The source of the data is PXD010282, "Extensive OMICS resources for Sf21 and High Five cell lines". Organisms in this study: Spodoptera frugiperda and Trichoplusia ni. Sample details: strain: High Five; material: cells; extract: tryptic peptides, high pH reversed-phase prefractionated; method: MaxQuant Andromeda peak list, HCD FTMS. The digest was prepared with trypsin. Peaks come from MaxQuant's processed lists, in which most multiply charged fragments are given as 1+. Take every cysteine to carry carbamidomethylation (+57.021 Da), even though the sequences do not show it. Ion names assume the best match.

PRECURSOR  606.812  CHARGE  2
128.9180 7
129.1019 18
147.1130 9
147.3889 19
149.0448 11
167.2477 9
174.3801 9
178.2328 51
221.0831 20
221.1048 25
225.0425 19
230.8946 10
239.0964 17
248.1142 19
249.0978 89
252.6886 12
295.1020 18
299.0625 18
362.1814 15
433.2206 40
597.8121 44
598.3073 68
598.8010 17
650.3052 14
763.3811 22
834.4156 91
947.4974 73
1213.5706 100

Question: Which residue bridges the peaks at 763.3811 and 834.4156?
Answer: Taking the difference yields 71.0345, in agreement with alanine (A), residue mass 71.0371.

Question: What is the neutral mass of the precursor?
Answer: The value is 1211.609 Da, the product of (m/z − 1.00728) and 2.

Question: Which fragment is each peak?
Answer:
- 129.1019: y1-18
- 147.1130: y1
- 248.1142: b2-18
- 249.0978: b2-17
- 362.1814: b3-17
- 433.2206: b4-17
- 597.8121: precursor-18^2
- 598.3073: precursor-17^2
- 650.3052: y5
- 763.3811: y6
- 834.4156: y7
- 947.4974: y8

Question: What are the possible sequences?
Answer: QHLALQCSQK
How sure: very strong, 99%
Lower-ranked matches: none

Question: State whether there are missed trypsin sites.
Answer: None were missed.

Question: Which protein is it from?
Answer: NFX1-type zinc finger-containing protein 1-like (LOC113498514, A0A7E5W1E6, Trichoplusia ni), residues 1229 to 1238.

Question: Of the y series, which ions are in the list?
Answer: y1, y5, y6, y7 and y8.

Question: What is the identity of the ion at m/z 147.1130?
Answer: Peak at m/z 147.1130, assigned y1: the last residue (K), charge 1+.